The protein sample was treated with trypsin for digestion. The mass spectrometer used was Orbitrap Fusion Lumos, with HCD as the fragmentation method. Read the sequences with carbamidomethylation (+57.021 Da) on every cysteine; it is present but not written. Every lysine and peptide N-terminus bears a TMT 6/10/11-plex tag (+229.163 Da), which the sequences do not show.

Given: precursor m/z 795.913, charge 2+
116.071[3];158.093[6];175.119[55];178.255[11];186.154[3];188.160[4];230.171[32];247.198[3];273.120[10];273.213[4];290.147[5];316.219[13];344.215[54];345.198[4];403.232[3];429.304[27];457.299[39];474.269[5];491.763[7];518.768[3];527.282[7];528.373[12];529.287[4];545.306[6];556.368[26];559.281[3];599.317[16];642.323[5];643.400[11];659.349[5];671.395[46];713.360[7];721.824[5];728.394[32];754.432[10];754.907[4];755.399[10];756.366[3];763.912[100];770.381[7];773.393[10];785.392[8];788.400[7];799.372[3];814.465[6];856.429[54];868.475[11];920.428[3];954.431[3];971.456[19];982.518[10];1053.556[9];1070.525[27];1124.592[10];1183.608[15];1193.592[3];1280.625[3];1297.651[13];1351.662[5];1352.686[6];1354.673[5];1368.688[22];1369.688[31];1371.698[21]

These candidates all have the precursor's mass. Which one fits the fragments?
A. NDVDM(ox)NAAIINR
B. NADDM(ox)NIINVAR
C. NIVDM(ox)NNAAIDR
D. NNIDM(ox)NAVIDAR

Which one? C, NIVDM(ox)NNAAIDR. Matched b and y ions by option: 2 for A, 2 for B, 12 for C and 3 for D.

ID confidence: very strong
Marked peaks:
158.093  y1-NH3
175.119  y1
230.171  tag ion
273.120  y2-NH3
290.147  y2
316.219  a1
344.215  b1
403.232  y3
429.304  a2
457.299  b2
474.269  y4
528.373  a3
545.306  y5
556.368  b3
642.323  y6-NH3
643.400  a4
659.349  y6
671.395  b4
754.432  b5-CH4SO
756.366  y7-NH3
763.912  precursor-CH4SO++
773.393  y7
856.429  y8-CH4SO
868.475  b6-CH4SO
920.428  y8
971.456  y9-CH4SO
982.518  b7-CH4SO
1053.556  b8-CH4SO
1070.525  y10-CH4SO
1124.592  b9-CH4SO
1183.608  y11-CH4SO